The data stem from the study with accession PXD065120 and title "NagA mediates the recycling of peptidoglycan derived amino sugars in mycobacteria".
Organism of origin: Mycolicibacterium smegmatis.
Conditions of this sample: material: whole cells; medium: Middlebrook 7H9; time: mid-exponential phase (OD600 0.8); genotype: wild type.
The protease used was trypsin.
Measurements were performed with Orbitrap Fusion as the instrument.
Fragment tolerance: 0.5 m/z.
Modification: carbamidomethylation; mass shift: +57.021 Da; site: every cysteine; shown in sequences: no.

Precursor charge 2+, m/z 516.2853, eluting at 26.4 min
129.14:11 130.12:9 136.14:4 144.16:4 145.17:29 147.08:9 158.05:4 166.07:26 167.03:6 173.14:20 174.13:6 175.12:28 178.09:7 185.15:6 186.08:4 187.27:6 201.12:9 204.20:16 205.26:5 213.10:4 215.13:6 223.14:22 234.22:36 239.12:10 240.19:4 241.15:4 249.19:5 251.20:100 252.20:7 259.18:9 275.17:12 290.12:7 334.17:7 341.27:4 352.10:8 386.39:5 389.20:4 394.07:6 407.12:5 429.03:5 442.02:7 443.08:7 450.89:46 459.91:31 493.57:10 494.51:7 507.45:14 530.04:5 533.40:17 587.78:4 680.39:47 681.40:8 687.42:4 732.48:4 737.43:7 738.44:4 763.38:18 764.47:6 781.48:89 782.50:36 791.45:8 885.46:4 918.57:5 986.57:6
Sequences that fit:
* LHTFGTVTR, 99%
PTMs: none
Molecular formula: C46H74N14O13
Calculated monoisotopic mass: 1030.5560 Da
Matched intensity: 57%
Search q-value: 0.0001
Source protein: Acyl-CoA dehydrogenase (fadE31, I7G9M9)
Residues: 289-297
Measured neutral mass: 1030.556 Da
Annotation:
m/z 158.05: y1-NH3
m/z 175.12: y1
m/z 223.14: a2
m/z 239.12: y4²⁺
m/z 251.20: b2
m/z 259.18: y2-NH3
m/z 334.17: b3-H2O
m/z 352.10: b3
m/z 450.89: y8-H2O²⁺
m/z 459.91: y8²⁺
m/z 507.45: prec-H2O²⁺
m/z 533.40: y5
m/z 680.39: y6
m/z 681.40: y6 13C
m/z 763.38: y7-H2O
m/z 781.48: y7
m/z 782.50: y7 13C
m/z 918.57: y8